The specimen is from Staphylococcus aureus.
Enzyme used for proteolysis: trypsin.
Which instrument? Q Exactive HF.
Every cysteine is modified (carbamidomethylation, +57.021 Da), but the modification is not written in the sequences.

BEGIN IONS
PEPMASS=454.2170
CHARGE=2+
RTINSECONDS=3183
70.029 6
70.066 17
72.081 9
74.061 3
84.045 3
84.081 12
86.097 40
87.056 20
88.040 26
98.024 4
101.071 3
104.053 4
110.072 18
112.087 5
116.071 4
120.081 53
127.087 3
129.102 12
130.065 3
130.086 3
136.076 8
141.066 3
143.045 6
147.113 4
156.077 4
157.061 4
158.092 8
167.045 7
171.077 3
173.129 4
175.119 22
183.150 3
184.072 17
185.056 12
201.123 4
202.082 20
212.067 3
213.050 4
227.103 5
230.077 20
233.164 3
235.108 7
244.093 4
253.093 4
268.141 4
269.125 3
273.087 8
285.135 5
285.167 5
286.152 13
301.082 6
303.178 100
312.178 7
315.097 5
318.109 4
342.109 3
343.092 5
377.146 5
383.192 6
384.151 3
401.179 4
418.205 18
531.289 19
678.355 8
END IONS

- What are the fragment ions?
  175.119 [y1], 303.178 [y2], 418.205 [y3], 531.289 [y4], 678.355 [y5], 230.077 [b2], 377.146 [b3], 158.092 [y1-NH3], 285.167 [y2-H2O], 286.152 [y2-NH3], 401.179 [y3-NH3], 212.067 [b2-H2O], 213.050 [b2-NH3], 87.056 [a1], 202.082 [a2], 244.093 [internal DQ], 84.045 [Q-NH3 immonium], 86.097 [L/I immonium], 88.040 [D immonium], 101.071 [Q immonium], 112.087 [R-NH3 immonium], 120.081 [F immonium]

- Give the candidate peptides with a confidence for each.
  NDFLDQR
Match confidence: 0.99
Also possible: none found

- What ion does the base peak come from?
  For m/z 303.178, the assignment is y2: the last 2 residues (QR), charge 1+.

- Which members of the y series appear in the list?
  y1, y2, y3, y4 and y5.

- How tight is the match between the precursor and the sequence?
  The m/z calculates to 454.2170, so the error is -0.1 ppm.